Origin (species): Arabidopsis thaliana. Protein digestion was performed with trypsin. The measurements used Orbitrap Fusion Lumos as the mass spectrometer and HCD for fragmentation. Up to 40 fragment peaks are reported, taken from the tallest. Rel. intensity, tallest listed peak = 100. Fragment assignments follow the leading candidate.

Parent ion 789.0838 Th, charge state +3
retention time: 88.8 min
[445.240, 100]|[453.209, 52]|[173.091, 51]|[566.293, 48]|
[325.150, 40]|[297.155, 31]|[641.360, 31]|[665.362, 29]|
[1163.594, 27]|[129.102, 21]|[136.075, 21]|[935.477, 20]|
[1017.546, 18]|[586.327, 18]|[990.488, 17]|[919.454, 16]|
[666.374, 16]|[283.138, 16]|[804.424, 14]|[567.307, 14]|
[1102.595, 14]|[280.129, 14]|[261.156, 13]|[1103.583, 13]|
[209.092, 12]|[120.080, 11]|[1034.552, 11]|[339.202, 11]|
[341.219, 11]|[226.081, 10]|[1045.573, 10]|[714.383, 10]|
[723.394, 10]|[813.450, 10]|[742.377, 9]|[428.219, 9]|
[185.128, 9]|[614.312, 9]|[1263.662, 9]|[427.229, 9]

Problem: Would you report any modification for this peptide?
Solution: No, none.

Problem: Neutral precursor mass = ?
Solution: With 1.00728 as the proton mass, (m/z − 1.00728) × 3 = 2364.230 Da.

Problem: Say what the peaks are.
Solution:
261.16: y2
445.24: y4
641.36: y6
804.42: y7
919.45: y8
990.49: y9
1103.58: y10
339.20: b4
567.31: b6
666.37: b7
723.39: b8
935.48: b10
1034.55: b11
1163.59: b12
129.10: y1-18
427.23: y4-18
428.22: y4-17
185.13: internal LA
136.08: Y immonium

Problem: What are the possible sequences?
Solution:
1) APAVLDVGPDVEVLADYPVPSNK, probability 99%